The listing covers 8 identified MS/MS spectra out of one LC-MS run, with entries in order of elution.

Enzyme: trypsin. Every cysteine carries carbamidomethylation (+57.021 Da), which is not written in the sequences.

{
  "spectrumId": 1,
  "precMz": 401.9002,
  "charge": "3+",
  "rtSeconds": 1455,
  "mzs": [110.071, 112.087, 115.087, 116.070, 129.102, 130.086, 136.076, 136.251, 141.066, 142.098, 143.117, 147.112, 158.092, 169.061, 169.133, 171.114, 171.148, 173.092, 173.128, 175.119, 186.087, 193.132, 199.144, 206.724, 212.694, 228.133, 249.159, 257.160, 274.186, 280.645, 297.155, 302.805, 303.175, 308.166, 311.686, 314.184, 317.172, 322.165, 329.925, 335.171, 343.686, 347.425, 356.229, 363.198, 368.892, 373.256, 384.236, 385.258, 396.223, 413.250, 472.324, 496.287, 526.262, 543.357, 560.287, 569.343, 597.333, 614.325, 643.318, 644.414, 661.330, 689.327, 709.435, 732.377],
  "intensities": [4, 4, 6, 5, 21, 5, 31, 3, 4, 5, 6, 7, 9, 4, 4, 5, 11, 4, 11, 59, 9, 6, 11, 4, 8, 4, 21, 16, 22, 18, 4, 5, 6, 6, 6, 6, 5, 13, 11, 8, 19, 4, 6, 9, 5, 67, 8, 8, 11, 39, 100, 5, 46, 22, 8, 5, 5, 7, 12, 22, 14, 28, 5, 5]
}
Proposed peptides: {"KGQVM(+15.99)TAVVVR": "near certain"}
Identified fragments: imm. R-NH3 at 112.087 | int. AV-CO at 143.117 | y1-NH3 at 158.092 | int. AV at 171.114 | int. VV-CO at 171.148 | int. TA at 173.092 | y1 at 175.119 | int. GQ at 186.087 | int. VV at 199.144 | int. QV at 228.133 | y2-NH3 at 257.160 | y2 at 274.186 | b5^2+ at 280.645 | b3-NH3 at 297.155 | b3 at 314.184 | b6-H2O^2+ at 322.165 | y3-NH3 at 356.229 | y3 at 373.256 | a4 at 385.258 | y7^2+ at 396.223 | b4 at 413.250 | y4 at 472.324 | b5-CH4SO at 496.287 | y5 at 543.357 | b5 at 560.287 | b6-CH4SO at 597.333 | b6-H2O at 643.318 | y6 at 644.414 | b6 at 661.330 | b7 at 732.377

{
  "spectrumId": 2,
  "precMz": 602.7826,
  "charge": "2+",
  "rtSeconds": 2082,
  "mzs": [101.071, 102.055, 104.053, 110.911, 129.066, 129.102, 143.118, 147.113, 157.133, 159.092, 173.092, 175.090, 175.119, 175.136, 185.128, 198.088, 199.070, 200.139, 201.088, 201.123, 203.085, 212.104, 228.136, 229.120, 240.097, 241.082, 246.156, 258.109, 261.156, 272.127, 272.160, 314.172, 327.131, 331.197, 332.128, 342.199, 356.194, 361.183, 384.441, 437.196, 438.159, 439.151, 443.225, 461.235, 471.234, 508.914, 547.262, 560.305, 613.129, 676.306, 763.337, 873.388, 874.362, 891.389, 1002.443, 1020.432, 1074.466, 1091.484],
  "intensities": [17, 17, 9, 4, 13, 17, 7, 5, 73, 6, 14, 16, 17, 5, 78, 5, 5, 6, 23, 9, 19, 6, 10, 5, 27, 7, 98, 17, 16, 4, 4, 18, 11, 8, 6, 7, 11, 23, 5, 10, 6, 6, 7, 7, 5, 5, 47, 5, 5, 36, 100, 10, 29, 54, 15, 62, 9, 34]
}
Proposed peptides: {"LSEQAEWDAR": "very likely"}
Identified fragments: imm. Q at 101.071 | imm. E at 102.055 | imm. W at 159.092 | y1 at 175.119 | b2 at 201.123 | y2 at 246.156 | y3 at 361.183 | y4 at 547.262 | y5 at 676.306 | y9 at 1091.484

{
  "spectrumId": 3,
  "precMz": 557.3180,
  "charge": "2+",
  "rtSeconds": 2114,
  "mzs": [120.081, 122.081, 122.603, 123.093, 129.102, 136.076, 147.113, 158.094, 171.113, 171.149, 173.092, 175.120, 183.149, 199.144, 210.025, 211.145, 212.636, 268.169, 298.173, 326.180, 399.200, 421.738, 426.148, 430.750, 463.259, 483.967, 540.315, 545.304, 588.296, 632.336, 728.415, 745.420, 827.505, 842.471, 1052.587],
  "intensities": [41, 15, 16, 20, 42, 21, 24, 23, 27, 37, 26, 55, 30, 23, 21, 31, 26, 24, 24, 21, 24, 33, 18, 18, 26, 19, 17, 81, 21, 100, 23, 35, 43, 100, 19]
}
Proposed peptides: {"IGTPLSPTATR": "very likely"}
Identified fragments: y1-NH3 at 158.094 | b2 at 171.113 | int. TA at 173.092 | y1 at 175.120 | int. PL-CO at 183.149 | int. PL at 211.145 | int. PLS at 298.173 | y8^2+ at 421.738 | y9-H2O^2+ at 463.259 | y5 at 545.304 | y6 at 632.336 | y7 at 745.420 | y8 at 842.471

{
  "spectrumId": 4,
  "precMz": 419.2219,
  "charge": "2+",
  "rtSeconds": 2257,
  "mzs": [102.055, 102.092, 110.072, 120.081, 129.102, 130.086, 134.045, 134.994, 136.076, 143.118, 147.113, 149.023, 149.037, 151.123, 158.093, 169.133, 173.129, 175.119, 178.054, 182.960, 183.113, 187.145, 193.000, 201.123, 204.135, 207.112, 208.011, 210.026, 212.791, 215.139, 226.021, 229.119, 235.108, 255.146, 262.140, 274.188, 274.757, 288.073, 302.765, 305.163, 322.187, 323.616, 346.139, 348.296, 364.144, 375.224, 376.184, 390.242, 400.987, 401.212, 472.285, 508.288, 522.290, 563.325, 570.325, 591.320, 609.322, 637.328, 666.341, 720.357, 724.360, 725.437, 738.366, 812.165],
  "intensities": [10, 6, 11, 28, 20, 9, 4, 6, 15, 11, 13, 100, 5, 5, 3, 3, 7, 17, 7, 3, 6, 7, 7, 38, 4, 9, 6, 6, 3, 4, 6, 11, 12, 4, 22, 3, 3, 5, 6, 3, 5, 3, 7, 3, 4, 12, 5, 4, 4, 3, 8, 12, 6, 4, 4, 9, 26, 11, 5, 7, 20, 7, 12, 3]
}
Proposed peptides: {"VESFLDK": "very likely"}
Identified fragments: imm. E at 102.055 | imm. F at 120.081 | y1-H2O at 129.102 | y1-NH3 at 130.086 | y1 at 147.113 | a2 at 201.123 | b2 at 229.119 | y2 at 262.140 | y5^2+ at 305.163 | y3 at 375.224 | int. FLD at 376.184 | y4 at 522.290 | y5-H2O at 591.320 | y5 at 609.322 | y6-H2O at 720.357 | y6 at 738.366

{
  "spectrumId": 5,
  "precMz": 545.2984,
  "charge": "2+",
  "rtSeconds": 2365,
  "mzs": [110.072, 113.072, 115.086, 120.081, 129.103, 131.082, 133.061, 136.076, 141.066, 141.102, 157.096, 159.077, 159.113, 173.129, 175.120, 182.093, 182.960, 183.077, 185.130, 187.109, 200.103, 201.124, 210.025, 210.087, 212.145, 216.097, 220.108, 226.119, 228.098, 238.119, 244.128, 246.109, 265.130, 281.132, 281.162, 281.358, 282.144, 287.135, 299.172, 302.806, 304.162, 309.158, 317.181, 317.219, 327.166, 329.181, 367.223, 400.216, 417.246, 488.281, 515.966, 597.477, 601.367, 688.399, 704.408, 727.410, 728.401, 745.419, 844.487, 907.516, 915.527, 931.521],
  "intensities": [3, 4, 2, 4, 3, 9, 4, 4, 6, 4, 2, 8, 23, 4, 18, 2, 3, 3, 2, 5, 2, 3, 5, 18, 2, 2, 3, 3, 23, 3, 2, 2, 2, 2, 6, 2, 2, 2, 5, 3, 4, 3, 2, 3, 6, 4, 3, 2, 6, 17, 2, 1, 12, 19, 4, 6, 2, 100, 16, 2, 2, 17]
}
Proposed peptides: {"GTSVGTLAIDR": "very likely"}
Identified fragments: int. VG-CO at 129.103 | a2 at 131.082 | b2-H2O at 141.066 | int. VG at 157.096 | b2 at 159.077 | int. SV-CO at 159.113 | y1 at 175.120 | int. LA at 185.130 | int. SV at 187.109 | int. SVG-H2O at 226.119 | b3-H2O at 228.098 | int. SVG at 244.128 | b3 at 246.109 | b4-H2O at 327.166 | y6 at 688.399 | y7-H2O at 727.410 | y7-NH3 at 728.401 | y7 at 745.419 | y8 at 844.487 | y9 at 931.521

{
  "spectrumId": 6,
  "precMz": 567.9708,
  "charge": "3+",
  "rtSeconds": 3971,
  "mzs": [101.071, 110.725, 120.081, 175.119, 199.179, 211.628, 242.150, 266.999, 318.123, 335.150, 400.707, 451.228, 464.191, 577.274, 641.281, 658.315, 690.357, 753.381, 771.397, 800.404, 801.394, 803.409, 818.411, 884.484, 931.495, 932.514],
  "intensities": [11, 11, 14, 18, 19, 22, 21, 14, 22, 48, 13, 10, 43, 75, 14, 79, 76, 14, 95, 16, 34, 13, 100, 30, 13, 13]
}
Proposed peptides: {"KGATGENLLQLLECR": "near certain"}
Identified fragments: imm. Q at 101.071 | y1 at 175.119 | int. LQ at 242.150 | y2-NH3 at 318.123 | y2 at 335.150 | y6-H2O^2+ at 400.707 | y3 at 464.191 | y4 at 577.274 | b7-NH3 at 641.281 | b7 at 658.315 | y5 at 690.357 | b8-H2O at 753.381 | b8 at 771.397 | y6-H2O at 800.404 | y6-NH3 at 801.394 | y6 at 818.411 | b9 at 884.484 | y7 at 931.495

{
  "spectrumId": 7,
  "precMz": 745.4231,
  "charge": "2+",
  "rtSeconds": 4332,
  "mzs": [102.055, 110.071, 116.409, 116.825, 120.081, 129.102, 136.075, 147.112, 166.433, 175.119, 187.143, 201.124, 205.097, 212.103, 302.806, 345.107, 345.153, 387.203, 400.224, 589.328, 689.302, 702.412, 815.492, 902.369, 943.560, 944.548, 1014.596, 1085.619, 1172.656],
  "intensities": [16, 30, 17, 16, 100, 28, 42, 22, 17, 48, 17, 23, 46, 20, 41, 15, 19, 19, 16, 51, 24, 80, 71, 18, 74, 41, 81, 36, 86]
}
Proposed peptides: {"FGLSAAQLLSVVER": "near certain"}
Identified fragments: imm. E at 102.055 | imm. F at 120.081 | y1 at 175.119 | int. LS at 201.124 | b2 at 205.097 | b4-H2O at 387.203 | y5 at 589.328 | y6 at 702.412 | y7 at 815.492 | y8 at 943.560 | y9 at 1014.596 | y10 at 1085.619 | y11 at 1172.656

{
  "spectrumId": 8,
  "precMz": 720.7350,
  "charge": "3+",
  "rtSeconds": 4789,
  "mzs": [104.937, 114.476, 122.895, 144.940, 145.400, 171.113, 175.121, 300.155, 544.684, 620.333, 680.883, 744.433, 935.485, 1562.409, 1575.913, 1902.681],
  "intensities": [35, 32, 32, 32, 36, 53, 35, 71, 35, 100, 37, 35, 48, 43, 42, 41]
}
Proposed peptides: {"AVEIFALLSPALDSISTAVSR": "very likely"}
Identified fragments: b2 at 171.113 | y1 at 175.121 | b3 at 300.155 | y6 at 620.333 | b7 at 744.433 | y9 at 935.485